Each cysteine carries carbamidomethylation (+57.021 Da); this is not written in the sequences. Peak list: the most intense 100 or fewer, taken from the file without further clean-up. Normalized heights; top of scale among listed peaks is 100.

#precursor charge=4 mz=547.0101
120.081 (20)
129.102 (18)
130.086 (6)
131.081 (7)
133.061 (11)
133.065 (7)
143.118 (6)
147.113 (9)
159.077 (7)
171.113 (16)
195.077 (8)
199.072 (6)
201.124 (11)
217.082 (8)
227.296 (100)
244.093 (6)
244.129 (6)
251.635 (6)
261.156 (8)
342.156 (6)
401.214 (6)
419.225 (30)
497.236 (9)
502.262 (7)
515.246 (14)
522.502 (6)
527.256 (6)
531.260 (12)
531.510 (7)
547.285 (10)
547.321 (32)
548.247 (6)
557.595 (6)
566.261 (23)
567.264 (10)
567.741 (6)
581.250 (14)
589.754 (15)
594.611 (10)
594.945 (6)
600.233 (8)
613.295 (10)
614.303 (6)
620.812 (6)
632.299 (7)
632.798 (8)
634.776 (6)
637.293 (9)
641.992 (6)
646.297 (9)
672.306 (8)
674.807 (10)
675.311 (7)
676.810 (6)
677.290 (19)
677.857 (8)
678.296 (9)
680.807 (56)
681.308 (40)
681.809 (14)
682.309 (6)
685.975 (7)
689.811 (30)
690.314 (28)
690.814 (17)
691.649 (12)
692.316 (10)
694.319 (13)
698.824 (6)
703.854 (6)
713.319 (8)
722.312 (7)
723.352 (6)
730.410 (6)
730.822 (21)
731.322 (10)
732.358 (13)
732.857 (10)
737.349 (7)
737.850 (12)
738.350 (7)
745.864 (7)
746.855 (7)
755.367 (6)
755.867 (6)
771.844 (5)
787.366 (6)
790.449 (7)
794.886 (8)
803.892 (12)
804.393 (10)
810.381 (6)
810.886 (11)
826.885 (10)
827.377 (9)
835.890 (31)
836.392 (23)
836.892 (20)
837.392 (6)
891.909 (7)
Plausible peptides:
  LGTDQPLDQATISLQM[Oxidation]GTNK and a potassium ion in place of a proton (+37.956 Da), position not fixed by the fragments 0.90
Neutral mass: 2184.011 Da
Peak labels: y15++ = 835.890; y4 = 419.225; y5 = 566.261; y15++ isotope = 836.392; y13++ = 730.822; y15++ 2nd isotope = 836.892; y6-NH3 = 677.290; y1-H2O = 129.102; b2 = 171.113; b5 = 515.246; y6 = 694.319; y15-CH4SO++ = 803.892; y15-H2O++ = 826.885; y15-CH4SO++ isotope = 804.393; y5 isotope = 567.264; y13++ isotope = 731.322; b5-H2O = 497.236; y1 = 147.113; y6-NH3 isotope = 678.296; y2 = 261.156; y13-NH3++ = 722.312; y5-CH4SO = 502.262; y2++ = 131.081; y4-H2O = 401.214; y1-NH3 = 130.086; y13-CH4SO++ = 698.824; y14++ = 787.366; y14-CH4SO++ = 755.367; y2-NH3 = 244.129; y14-CH4SO++ isotope = 755.867; y15++ 3rd isotope = 837.392; a2 = 143.118

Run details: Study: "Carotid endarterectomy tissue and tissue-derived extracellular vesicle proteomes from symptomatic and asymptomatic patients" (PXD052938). Derived from Homo sapiens. Digestion: trypsin. Tandem mass spectra were obtained on Orbitrap Exploris 480 by means of HCD fragmentation.